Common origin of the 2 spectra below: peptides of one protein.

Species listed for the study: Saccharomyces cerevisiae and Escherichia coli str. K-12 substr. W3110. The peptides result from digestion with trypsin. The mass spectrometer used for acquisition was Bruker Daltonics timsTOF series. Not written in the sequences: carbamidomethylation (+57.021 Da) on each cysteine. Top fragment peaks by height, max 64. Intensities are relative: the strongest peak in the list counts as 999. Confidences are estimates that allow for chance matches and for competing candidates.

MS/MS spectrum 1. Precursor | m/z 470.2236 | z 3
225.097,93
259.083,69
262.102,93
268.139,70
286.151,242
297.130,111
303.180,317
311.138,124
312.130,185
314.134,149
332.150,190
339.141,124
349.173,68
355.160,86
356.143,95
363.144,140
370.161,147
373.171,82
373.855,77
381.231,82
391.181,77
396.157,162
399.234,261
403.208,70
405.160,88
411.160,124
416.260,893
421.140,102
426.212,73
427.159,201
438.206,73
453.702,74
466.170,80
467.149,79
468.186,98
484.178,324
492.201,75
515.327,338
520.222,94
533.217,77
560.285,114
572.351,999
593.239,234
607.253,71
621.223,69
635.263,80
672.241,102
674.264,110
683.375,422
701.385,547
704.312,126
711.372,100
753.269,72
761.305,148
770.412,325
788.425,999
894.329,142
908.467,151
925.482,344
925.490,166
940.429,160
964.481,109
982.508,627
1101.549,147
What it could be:
  DSSHGHSEGVLQR: very strong, 99%
Peak labels: 225.10 is int(SH) | 262.10 is a3 | 286.15 is y2-17 | 303.18 is y2 | 312.13 is int(SSH) | 373.17 is int(SEGV) | 399.23 is y3-17 | 411.16 is int(GHSE) | 416.26 is y3 | 427.16 is b4 | 466.17 is b5-18 | 484.18 is b5 | 515.33 is y4 | 560.29 is y10^2+ | 572.35 is y5 | 683.38 is y6-18 | 701.39 is y6 | 770.41 is y7-18 | 788.43 is y7 | 894.33 is b9 | 908.47 is y8-17 | 925.48 is y8 | 964.48 is y9-18 | 982.51 is y9 | 1101.55 is y10-18

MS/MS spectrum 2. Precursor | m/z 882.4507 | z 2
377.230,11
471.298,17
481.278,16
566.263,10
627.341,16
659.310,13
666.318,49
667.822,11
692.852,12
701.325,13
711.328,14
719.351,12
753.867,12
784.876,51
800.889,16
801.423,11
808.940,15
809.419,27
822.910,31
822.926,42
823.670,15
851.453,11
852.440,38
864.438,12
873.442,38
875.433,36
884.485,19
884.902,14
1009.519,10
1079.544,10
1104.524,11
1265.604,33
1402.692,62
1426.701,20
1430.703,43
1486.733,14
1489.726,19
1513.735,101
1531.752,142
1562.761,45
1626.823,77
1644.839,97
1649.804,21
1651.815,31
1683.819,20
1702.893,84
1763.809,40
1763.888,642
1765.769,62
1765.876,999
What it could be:
  ISGAGIQESHVHDVTIT: very strong, 99%
Peak labels: 481.28 is b6-18 | 627.34 is b7 | 666.32 is b13^2+ | 753.87 is y14^2+ | 822.93 is b16^2+ | 873.44 is parent-18^2+ | 1079.54 is b11 | 1265.60 is y11 | 1430.70 is b14 | 1489.73 is y14-17 | 1513.74 is b15-18 | 1531.75 is b15 | 1626.82 is b16-18 | 1644.84 is b16 | 1763.89 is parent

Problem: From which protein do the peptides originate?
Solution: Inosine-5'-monophosphate dehydrogenase (guaB, P0ADG8, Escherichia coli).

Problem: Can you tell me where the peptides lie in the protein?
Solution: DSSHGHSEGVLQR (248-260), ISGAGIQESHVHDVTIT (462-478).

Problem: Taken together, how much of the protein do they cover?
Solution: 30 of its 488 residues (6%).